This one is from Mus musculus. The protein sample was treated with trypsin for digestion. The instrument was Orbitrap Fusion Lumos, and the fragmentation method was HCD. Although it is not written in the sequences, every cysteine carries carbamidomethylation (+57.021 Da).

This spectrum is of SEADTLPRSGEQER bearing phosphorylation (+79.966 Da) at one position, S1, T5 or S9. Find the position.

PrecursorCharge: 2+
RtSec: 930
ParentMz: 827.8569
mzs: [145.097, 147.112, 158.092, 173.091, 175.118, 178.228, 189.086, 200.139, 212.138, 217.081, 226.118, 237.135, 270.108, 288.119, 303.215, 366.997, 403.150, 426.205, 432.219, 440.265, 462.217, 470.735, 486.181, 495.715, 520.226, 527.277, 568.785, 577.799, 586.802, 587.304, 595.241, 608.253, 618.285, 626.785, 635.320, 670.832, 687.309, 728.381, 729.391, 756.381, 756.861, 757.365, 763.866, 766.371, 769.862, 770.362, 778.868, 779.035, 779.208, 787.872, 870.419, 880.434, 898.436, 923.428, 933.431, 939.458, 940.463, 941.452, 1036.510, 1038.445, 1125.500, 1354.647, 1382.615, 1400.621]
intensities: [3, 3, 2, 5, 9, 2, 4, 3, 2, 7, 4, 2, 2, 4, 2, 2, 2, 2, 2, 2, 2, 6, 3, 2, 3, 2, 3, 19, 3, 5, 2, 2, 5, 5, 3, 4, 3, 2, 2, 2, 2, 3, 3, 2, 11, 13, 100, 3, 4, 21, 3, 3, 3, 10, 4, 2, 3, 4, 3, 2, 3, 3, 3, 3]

The location is S9: SEADTLPRS[+79.9663]GEQER. Checked against b8 at 870.419 and y8 at 1038.445: S9 fits, no fit for T5. What is seen for b2 at 217.081, b3 at 288.119 and y10^2 at 626.785 fits S9 and does not fit S1.

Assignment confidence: high, 99%
Peak assignments:
mz,ion
158.092,y1-NH3
175.118,y1
189.086,a2
217.081,b2
270.108,b3-H2O
288.119,b3
403.150,b4
432.219,y3
470.735,y8-H3PO4^2
486.181,b5-H2O
527.277,y9-H3PO4^2
577.799,y10-H3PO4^2
618.285,y5
626.785,y10^2
635.320,y11-H3PO4^2
670.832,y12-H3PO4^2
687.309,y6-H3PO4
778.868,prec-H3PO4^2
870.419,b8
939.458,b9-H3PO4
940.463,y8-H3PO4
1038.445,y8
1125.500,b11-H3PO4
1382.615,b13-H3PO4